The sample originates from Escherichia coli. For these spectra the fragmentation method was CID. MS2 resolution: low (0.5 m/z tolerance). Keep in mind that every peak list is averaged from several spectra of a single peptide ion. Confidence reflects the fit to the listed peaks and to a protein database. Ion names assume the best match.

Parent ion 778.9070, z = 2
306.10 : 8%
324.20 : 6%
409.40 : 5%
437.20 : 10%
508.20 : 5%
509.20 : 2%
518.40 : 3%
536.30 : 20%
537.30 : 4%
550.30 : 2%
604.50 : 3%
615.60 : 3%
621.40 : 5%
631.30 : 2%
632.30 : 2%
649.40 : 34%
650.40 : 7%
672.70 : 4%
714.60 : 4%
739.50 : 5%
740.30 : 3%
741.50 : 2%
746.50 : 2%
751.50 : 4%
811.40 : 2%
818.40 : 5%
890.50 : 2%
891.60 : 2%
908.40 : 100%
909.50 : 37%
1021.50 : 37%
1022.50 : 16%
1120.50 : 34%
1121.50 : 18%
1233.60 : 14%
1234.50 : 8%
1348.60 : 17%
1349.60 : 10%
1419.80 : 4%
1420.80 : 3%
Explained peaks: 908.40 [y8+]; 1021.50 [y9+]; 909.50 [y8+ M+1]; 1120.50 [y10+]; 649.40 [b6+]; 536.30 [b5+]; 1121.50 [y10+ M+1]; 1348.60 [y12+]; 1022.50 [y9+ M+1]; 1233.60 [y11+]; 437.20 [b4+]; 1349.60 [y12+ M+1]; 306.10 [b3-H2O+]; 1234.50 [y11+ M+1]; 650.40 [b6+ M+1]; 324.20 [b3+]; 508.20 [a5+]; 1419.80 [y13+]; 537.30 [b5+ M+1]; 518.40 [b5-H2O+]; 1420.80 [y13+ M+1]; 811.40 [y7+]; 631.30 [b6-H2O+]; 746.50 [b7+]
Sequence: HADIVLPATTSFER 99%
Mods: none
Elemental formula: C69H109N19O22
Theoretical neutral mass: 1555.7995 Da
Intensity explained: 89%
Bonds covered: 7 of 13
Taxon: Escherichia coli
Order not shown by the fragments: A8-R14